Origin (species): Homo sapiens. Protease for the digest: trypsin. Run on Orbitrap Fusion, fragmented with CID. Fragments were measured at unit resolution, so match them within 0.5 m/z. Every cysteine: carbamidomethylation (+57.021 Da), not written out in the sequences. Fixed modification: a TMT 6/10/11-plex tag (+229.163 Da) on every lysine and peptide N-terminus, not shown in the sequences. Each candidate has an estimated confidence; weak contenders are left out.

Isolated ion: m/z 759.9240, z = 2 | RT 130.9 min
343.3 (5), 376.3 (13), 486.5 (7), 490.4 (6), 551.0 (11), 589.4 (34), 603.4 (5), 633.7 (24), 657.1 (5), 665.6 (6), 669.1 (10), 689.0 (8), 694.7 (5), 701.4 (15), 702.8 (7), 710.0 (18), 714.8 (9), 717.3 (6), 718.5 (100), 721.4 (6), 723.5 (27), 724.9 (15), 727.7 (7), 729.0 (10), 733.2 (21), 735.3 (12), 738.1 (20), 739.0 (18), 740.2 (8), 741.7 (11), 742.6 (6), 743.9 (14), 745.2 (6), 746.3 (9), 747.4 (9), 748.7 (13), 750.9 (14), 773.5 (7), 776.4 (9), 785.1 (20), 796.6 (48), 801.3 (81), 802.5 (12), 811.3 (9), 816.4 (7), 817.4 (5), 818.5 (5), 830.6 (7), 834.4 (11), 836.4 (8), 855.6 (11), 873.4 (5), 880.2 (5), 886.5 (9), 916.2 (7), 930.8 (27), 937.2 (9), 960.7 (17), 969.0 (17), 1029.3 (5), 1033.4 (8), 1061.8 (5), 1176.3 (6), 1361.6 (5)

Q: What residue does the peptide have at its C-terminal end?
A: Arginine, R.

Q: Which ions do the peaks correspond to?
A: 343.3 = b1; 490.4 = b2; 589.4 = y5; 603.4 = b3; 718.5 = b4; 750.9 = precursor-H2O^2+; 801.3 = y7; 802.5 = y7 13C; 930.8 = b6

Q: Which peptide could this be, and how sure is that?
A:
1. LFLDPDTAIER (95%)

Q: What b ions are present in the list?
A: b1, b2, b3, b4 and b6.

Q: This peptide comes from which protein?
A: Enhancer of filamentation 1 (NEDD9, Q14511), residues 402 to 412.

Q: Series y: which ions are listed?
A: y5 and y7.